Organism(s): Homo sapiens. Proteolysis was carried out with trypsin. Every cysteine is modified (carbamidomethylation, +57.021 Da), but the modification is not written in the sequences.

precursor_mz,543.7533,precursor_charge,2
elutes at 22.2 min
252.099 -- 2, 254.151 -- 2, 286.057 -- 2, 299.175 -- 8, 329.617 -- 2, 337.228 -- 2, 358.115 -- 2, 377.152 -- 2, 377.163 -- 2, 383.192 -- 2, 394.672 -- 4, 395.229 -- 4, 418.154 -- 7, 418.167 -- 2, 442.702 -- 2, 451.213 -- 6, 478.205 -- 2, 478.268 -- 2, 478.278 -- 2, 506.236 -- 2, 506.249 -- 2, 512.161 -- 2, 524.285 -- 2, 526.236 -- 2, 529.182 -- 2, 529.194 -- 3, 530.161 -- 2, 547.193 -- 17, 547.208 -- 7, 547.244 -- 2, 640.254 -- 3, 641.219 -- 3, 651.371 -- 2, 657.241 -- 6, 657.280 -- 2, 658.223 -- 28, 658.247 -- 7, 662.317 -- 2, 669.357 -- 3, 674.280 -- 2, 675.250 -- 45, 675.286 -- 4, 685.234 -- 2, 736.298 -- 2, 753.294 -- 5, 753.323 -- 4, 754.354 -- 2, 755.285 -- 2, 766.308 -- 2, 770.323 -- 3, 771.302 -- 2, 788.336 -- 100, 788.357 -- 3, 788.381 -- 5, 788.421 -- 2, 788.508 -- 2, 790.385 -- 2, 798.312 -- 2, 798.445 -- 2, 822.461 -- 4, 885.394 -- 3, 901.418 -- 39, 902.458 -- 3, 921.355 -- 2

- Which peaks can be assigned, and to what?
  b3 at 299.175 | y4-NH3(2+) at 329.617 | y5(2+) at 394.672 | b4-NH3 at 395.229 | y2 at 418.154 | y6-NH3(2+) at 442.702 | y6(2+) at 451.213 | y7-H2O(2+) at 506.236 | y3-H2O at 529.182 | y3-NH3 at 530.161 | y3 at 547.193 | y4-H2O at 657.241 | y4-NH3 at 658.223 | b6 at 669.357 | y4 at 675.250 | y5-H2O at 770.323 | y5-NH3 at 771.302 | y5 at 788.336 | y6 at 901.418

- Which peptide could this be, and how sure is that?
  GQILQEY(+79.97)R, probability 99%

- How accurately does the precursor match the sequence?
  The calculated m/z equals 543.7526; accordingly, the error equals +1.3 ppm.

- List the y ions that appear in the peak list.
  y2, y3, y4, y5 and y6.

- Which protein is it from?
  RNA polymerase II elongation factor ELL (ELL, P55199), residues 572 to 579.

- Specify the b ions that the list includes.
  b3 and b6.